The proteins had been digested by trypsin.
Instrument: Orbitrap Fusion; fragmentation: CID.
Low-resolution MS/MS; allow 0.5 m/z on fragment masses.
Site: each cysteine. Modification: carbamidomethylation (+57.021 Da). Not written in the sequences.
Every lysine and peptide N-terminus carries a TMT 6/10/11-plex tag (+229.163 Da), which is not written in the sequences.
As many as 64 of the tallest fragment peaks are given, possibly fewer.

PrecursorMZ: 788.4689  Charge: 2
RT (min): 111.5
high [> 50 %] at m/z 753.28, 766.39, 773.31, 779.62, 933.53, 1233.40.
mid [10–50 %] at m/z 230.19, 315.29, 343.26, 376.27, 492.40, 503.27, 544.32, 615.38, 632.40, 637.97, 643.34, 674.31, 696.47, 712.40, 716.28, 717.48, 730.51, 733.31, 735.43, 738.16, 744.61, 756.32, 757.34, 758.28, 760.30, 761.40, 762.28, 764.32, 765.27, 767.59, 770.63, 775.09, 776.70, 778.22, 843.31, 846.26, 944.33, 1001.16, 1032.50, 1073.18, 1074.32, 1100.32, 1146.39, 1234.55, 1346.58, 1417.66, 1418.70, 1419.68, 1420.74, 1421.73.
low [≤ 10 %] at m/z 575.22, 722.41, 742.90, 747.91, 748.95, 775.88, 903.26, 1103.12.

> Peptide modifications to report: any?
None.

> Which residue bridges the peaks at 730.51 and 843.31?
The spacing of 112.80 matches leucine or isoleucine (L/I), whose residue mass is 113.08.

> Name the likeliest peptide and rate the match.
LSNVSLTGVSTIR, near certain, 99%

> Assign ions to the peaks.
[(575.22, "y5+"), (632.40, "y6+"), (733.31, "y7+"), (846.26, "y8+"), (933.53, "y9+"), (1032.50, "y10+"), (1146.39, "y11+"), (1233.40, "y12+"), (343.26, "b1+"), (544.32, "b3+"), (643.34, "b4+"), (730.51, "b5+"), (843.31, "b6+"), (944.33, "b7+"), (716.28, "y7-NH3+"), (712.40, "b5-H2O+"), (315.29, "a1+"), (615.38, "a4+"), (779.62, "parent-H2O++"), (1234.55, "y12+ isotope")]

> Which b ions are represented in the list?
b1, b3, b4, b5, b6 and b7.

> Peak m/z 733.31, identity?
Peak m/z 733.31 -> y7+: the last 7 residues (TGVSTIR), charge 1+.

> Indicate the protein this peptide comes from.
Serine/threonine-protein kinase D1 (PRKD1, Q15139), residues 204 to 216.

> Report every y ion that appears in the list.
y5, y6, y7, y8, y9, y10, y11 and y12.